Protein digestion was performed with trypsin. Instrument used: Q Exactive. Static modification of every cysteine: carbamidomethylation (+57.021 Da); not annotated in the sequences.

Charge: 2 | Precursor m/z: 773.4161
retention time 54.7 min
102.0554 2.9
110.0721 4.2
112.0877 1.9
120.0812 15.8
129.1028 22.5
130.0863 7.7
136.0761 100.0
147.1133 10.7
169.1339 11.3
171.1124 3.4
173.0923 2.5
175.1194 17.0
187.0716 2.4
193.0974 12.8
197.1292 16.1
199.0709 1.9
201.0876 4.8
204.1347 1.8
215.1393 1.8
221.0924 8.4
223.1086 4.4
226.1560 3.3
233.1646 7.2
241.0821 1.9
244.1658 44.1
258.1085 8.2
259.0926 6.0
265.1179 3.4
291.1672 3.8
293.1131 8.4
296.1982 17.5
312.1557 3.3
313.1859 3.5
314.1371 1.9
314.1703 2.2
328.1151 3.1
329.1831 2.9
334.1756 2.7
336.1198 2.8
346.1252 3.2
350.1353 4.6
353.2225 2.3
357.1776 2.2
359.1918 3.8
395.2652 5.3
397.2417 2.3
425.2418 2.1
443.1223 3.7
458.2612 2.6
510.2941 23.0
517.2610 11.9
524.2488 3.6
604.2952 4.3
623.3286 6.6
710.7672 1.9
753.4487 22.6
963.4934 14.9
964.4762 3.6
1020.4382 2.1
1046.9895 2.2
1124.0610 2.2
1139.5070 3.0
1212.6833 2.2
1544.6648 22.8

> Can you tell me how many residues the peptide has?
Length: 15 residues.

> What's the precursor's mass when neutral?
From (m/z − 1.00728) × 2 we get 1544.818 Da.

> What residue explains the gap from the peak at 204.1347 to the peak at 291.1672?
That is a gap of 87.0325, so it matches serine (S) (residue mass 87.0320).

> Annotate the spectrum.
147.1133 is y_1+, 204.1347 is y_2+, 291.1672 is y_3+, 517.2610 is y_5+, 604.2952 is y_6+, 201.0876 is b_2+, 258.1085 is b_3+, 357.1776 is b_4+, 129.1028 is y_1-H2O+, 130.0863 is y_1-NH3+, 173.0923 is a_2+, 329.1831 is a_4+, 314.1371 is internal-SPE, 102.0554 is imm(E), 136.0761 is imm(Y)

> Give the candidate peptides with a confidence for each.
AEGVLLPYVSPESGK
Match confidence: almost certain
Close rivals: none close

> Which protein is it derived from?
ABC transporter substrate-binding protein (FUT82_16130, A0A0B7GUW2, Treponema phagedenis), residues 101 to 115.